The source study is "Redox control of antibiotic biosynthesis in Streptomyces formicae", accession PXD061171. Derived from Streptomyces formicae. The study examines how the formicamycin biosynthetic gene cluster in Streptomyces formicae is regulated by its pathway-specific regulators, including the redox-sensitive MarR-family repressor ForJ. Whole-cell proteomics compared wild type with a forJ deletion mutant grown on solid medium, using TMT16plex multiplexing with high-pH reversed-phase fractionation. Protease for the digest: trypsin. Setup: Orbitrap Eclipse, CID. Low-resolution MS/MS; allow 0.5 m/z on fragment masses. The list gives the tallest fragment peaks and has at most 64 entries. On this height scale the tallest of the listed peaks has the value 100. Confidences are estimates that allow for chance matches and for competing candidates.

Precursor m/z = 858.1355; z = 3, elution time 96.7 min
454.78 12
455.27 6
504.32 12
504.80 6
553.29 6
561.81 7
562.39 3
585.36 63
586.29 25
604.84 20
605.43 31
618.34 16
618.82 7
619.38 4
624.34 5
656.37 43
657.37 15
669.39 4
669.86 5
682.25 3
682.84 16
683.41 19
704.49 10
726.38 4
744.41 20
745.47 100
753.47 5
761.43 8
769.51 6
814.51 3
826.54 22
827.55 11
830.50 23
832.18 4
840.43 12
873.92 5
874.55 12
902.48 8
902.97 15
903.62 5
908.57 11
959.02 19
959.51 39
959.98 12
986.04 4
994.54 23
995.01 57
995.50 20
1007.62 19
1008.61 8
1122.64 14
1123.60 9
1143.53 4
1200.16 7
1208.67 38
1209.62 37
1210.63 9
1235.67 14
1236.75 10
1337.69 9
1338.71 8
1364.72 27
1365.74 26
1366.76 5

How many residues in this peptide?
The peptide has 23 residues.

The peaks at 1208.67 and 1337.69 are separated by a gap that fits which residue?
A residue mass of 129.04, that of glutamate (E), matches the observed gap of 129.02.

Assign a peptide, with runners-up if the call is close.
(+304.21)-AGATVGFVDIEPDGLGLAPEALR
Probability correct: 0.99

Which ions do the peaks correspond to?
454.78 b7²⁺, 504.32 b3, 585.36 y5, 586.29 y5 13C, 604.84 y12²⁺, 618.34 b10²⁺, 656.37 y6, 657.37 y6 13C, 669.39 y13²⁺, 682.84 b11²⁺, 704.49 b5, 726.38 y14²⁺, 761.43 b6, 769.51 y7, 826.54 y8, 827.55 y8 13C, 873.92 b15²⁺, 902.97 b16²⁺, 908.57 b7, 959.51 b17²⁺, 995.01 b18²⁺, 1007.62 b8, 1008.61 b8 13C, 1122.64 b9, 1123.60 b9 13C, 1208.67 y12, 1235.67 b10, 1236.75 b10 13C, 1337.69 y13, 1338.71 y13 13C, 1364.72 b11, 1365.74 b11 13C